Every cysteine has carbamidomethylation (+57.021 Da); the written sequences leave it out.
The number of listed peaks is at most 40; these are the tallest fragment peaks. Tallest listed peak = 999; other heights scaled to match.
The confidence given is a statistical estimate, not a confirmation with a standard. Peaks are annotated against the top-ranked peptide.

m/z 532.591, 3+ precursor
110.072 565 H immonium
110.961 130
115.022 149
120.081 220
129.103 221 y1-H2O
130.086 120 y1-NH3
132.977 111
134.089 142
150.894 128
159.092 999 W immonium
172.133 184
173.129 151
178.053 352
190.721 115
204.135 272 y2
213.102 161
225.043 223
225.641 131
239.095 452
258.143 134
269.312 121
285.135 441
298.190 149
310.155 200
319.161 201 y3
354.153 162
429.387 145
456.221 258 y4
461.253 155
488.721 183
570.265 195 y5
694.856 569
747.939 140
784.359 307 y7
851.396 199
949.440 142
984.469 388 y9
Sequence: MWYKSLDVNHDGK isolated at M+3 (prob. 0.99)
Modified residues: none; Chemical formula: C71H105N19O21S; Theoretical neutral mass: 1591.7453 Da; Explained intensity: 40%; Observed mass: 1594.751 Da (M+3 peak); Stretches of unproven order: M1-K4, S5-L6, D7-V8, G12-K13

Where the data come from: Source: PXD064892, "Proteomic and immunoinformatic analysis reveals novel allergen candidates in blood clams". Proteins were subjected to digestion with trypsin. The peptides were measured on Orbitrap Exploris 240.